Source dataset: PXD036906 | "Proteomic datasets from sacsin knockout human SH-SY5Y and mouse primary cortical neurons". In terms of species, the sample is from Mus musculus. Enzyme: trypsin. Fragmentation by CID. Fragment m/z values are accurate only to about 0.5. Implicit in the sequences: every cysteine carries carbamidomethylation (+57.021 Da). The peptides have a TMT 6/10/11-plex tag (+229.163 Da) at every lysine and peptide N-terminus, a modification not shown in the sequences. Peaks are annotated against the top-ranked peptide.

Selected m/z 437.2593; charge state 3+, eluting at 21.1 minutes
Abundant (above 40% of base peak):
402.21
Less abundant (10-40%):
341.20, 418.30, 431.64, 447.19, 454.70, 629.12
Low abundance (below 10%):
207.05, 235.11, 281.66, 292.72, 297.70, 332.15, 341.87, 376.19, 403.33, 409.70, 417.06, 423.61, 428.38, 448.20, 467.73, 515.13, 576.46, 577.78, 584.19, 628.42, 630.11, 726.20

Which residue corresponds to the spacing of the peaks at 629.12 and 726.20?
The gap is 97.08, which matches proline (P), residue mass 97.05.

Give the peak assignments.
292.72 y_3(2+), 341.20 y_4(2+), 376.19 y_1, 402.21 b_2, 403.33 b_2 iso1, 447.19 y_2, 448.20 y_2 iso1, 454.70 y_6(2+), 467.73 b_7(2+), 584.19 y_3, 629.12 b_4, 630.11 b_4 iso1, 726.20 b_5

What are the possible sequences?
GDLNPHAK (99%)

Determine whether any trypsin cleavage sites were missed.
No site was missed.

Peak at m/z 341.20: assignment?
Ion y_4(2+) is the peak at m/z 341.20: the last 4 residues (PHAK), charge 2+.

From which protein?
Endoribonuclease Dicer (Dicer1, Q8R418), residues 87 to 94.